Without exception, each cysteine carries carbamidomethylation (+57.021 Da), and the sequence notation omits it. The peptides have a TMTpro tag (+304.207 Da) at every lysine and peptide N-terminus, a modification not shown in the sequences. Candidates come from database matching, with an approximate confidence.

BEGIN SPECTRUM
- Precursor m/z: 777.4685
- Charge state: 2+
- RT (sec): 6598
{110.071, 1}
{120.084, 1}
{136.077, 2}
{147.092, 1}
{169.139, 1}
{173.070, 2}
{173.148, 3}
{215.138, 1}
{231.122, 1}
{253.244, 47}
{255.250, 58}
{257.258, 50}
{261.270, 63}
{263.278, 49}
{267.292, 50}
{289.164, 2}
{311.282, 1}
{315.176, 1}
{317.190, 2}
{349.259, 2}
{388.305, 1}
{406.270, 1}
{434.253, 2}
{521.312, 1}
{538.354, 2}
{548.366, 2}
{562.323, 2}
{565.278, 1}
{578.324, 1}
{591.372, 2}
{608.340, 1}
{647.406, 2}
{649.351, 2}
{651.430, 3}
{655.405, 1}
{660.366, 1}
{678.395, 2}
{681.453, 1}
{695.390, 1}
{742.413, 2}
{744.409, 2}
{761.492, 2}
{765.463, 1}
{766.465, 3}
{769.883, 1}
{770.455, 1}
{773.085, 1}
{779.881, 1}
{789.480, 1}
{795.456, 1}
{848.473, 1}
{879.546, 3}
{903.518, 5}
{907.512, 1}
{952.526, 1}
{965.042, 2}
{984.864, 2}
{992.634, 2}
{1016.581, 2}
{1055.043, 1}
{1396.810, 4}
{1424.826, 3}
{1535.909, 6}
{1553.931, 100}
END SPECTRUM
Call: EQILDLSK (fairly high)
Mods: only the fixed ones; Theoretical neutral mass: 1552.9322 Da; Intensity explained: 5%; Bond coverage: 6 of 7; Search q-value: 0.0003; Order not fixed by the main ion series: S7-K8
Identified fragments: 406.270 is a1; 434.253 is b1; 538.354 is y2; 562.323 is b2; 647.406 is a3; 651.430 is y3; 766.465 is y4; 879.546 is y5; 903.518 is b5; 992.634 is y6; 1016.581 is b6

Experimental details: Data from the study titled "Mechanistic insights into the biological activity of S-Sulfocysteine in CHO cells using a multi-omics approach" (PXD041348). organism=Cricetulus griseus. Experimental condition: run type: fraction series; strain: CHO-K1 GS; material: cells; extract: tryptic peptides, high pH reversed-phase fraction; fraction: fraction 3. Digest: trypsin. Data were collected on timsTOF Pro.